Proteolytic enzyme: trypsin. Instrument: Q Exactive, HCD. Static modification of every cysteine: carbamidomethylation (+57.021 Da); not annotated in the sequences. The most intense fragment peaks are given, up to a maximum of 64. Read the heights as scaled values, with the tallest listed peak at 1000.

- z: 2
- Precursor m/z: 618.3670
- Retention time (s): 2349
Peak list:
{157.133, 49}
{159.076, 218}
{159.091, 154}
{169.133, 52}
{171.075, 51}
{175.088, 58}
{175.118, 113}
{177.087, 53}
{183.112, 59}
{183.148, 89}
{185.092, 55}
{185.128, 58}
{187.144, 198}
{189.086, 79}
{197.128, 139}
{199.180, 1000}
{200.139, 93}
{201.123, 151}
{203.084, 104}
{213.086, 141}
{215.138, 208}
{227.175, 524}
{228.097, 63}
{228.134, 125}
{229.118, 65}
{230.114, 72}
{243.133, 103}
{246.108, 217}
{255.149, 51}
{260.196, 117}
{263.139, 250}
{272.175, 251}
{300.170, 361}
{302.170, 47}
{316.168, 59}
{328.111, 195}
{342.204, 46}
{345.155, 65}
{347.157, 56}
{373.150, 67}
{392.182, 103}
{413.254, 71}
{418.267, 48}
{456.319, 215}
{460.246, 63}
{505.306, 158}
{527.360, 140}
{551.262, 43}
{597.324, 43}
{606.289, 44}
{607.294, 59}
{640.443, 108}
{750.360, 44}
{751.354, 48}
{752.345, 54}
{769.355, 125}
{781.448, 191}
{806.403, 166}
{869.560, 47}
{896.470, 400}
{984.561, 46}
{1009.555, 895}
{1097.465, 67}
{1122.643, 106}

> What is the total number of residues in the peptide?
The peptide is 11 residues long.

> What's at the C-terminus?
It is lysine (K).

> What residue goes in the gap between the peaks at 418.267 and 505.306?
The distance between the peaks is 87.039, which fits the residue mass of serine (S), 87.032.

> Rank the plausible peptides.
IIIDYISSALK
Confidence in the match: 99%

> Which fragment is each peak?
{"199.180": "a2+", "227.175": "b2+", "228.097": "int(SSA-H2O)", "246.108": "int(SSA)", "260.196": "y2+", "342.204": "int(IID)", "392.182": "int(IDY)", "418.267": "y4+", "505.306": "y5+", "781.448": "y7+", "896.470": "y8+", "1009.555": "y9+", "1122.643": "y10+"}

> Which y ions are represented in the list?
y2, y4, y5, y7, y8, y9 and y10.

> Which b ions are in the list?
b2.

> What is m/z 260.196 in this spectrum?
The peak at m/z 260.196 comes from y2+, that is, the last 2 residues (LK), charge 1+.